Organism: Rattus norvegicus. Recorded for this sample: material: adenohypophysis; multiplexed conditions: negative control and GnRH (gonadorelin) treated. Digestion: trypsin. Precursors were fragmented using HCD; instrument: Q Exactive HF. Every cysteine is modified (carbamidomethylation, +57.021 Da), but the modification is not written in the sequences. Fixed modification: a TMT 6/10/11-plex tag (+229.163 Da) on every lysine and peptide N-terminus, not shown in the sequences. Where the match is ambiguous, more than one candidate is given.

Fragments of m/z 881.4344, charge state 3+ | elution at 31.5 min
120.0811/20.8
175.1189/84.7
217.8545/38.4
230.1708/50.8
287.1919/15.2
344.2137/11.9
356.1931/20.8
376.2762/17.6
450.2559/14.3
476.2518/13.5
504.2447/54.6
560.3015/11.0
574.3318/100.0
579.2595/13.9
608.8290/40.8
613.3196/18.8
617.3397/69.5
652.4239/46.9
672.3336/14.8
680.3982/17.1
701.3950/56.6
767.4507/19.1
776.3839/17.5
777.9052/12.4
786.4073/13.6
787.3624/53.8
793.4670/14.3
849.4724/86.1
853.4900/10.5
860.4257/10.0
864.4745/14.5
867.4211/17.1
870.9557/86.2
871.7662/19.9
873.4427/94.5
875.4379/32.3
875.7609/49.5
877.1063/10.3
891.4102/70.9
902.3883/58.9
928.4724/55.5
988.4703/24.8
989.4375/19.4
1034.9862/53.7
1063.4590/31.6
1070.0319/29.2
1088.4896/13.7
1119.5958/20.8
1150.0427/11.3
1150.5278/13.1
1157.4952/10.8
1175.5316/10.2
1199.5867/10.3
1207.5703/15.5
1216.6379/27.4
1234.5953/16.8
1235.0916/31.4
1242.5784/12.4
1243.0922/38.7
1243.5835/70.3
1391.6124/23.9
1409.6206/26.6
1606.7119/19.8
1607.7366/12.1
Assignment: GGCPADDSVSFSPPPRPDAASVAR - 99%
Modified residues: only the fixed ones | Error: +2.1 ppm | Intensity explained: 55% | Bonds covered: 12 of 23 | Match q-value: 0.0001 | Source protein: Transforming growth factor beta receptor 3 like (Tgfbr3l, A0ABK0M4B4) | Location: 116-139 | Protein's organism: Rattus norvegicus | Order not shown by the fragments: P4-A5, S8-V9, F11-S12, P13-R16, P17-D18, A19-A23
Assignments:
y6	574.33
y17 2+	870.96
y1	175.12
y12 2+	617.34
b7	902.39
y18 2+	928.47
b3	504.24
b6	787.36
b18 2+	1034.99
whole tag	230.17
precursor-NH3 3+	875.76
y12-NH3 2+	608.83
precursor-H2O 3+	875.44
b23 2+ isotope	1235.09
y21 2+	1070.03
y12-NH3	1216.64
b12	1409.62
b12-H2O	1391.61
y11-NH3	1119.60
Imm-F	120.08
b23 2+	1234.60
b1	287.19
b5	672.33
b9	1088.49
y8	786.41
a3	476.25
y15 2+	777.91
b2	344.21
y22 2+	1150.04
y11-NH3 2+	560.30
b10	1175.53